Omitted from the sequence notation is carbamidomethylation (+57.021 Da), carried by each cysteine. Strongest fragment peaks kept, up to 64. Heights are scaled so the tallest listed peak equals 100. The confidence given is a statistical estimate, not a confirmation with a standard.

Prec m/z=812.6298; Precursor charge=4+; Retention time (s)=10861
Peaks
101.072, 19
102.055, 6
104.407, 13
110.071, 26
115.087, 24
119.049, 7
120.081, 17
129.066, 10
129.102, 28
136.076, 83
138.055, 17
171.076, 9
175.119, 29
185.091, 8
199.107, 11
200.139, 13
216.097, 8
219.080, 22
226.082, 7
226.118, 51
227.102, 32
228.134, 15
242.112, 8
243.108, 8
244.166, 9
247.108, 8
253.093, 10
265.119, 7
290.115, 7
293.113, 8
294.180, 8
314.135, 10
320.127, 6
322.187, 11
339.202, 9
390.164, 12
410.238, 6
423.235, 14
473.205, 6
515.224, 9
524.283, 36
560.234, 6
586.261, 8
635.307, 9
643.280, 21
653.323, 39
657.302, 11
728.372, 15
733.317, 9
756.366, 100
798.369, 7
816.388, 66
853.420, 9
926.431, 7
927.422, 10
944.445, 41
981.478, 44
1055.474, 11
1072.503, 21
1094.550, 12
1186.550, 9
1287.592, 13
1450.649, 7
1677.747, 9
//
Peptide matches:
1) VYHDAGLPQIAM(+15.99)ATSPEYTNQQYETTFR [high]
Modified residues: oxidation on M12
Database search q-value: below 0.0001
Species: Bordetella bronchiseptica
Measured neutral mass: 3246.490 Da
Fragment matches: 101.072 is immonium Q | 102.055 is immonium E | 110.071 is immonium H | 120.081 is immonium F | 129.066 is internal AG | 136.076 is immonium Y | 175.119 is y1 | 185.091 is internal SP | 199.107 is internal PE-CO | 216.097 is internal TN | 219.080 is internal AM(+15.99) | 226.118 is internal PQ | 227.102 is internal PE | 243.108 is internal NQ | 247.108 is internal YT-H2O | 253.093 is internal HD | 265.119 is internal YT | 290.115 is internal AM(+15.99)A | 293.113 is internal EY | 314.135 is internal SPE | 320.127 is internal M(+15.99)AT | 322.187 is y2 | 339.202 is internal LPQ | 390.164 is internal PEY | 410.238 is internal PQIA | 423.235 is y3 | 515.224 is b4 | 524.283 is y4 | 586.261 is b5 | 635.307 is y5-H2O | 643.280 is b6 | 653.323 is y5 | 728.372 is a7 | 733.317 is internal PEYTNQ | 756.366 is b7 | 798.369 is y6-H2O | 816.388 is y6 | 853.420 is b8 | 926.431 is y7-H2O | 927.422 is y7-NH3 | 944.445 is y7 | 981.478 is b9 | 1055.474 is y8-NH3 | 1072.503 is y8 | 1094.550 is b10 | 1186.550 is y9 | 1287.592 is y10 | 1450.649 is y11

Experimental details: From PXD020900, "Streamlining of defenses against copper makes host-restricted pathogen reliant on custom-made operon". The biological material was derived from Bordetella bronchiseptica. Recorded for this sample: material: cells; medium: Stainer-Scholte medium. Proteins were digested with trypsin. The experiment used Q Exactive as its mass spectrometer.